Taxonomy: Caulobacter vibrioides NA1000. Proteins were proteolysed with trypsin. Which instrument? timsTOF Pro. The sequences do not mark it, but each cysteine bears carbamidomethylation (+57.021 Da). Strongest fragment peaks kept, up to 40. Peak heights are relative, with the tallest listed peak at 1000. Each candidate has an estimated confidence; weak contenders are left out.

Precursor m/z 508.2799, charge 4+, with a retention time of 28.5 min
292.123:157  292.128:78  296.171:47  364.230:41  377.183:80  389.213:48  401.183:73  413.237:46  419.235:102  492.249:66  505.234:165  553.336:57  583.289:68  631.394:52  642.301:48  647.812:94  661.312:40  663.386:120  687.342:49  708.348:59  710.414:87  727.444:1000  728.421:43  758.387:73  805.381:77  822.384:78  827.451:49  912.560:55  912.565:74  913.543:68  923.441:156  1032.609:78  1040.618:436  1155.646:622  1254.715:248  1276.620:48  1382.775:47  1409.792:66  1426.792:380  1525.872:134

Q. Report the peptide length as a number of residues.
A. A total of 19 residues.

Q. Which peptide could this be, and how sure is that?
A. NVYQVTAVDGAGKPLKVDR (very high)

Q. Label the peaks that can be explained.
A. [(727.44, "y6"), (1155.65, "y11"), (1040.62, "y10"), (1426.79, "y14"), (1254.72, "y12"), (505.23, "b4"), (1525.87, "y15"), (663.39, "y13 2+"), (710.41, "y6-NH3"), (377.18, "b3"), (292.13, "int. YQ"), (912.57, "y8"), (758.39, "b7-H2O"), (1409.79, "y14-NH3"), (553.34, "int. PLKVD"), (687.34, "b6-H2O"), (389.21, "y3"), (364.23, "y6 2+")]

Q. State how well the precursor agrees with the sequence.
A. Theory gives m/z 508.2812; the error is then -2.5 ppm.

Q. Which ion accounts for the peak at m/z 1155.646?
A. The m/z 1155.646 peak is y11, meaning the last 11 residues (DGAGKPLKVDR), charge 1+.

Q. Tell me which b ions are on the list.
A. b3 and b4.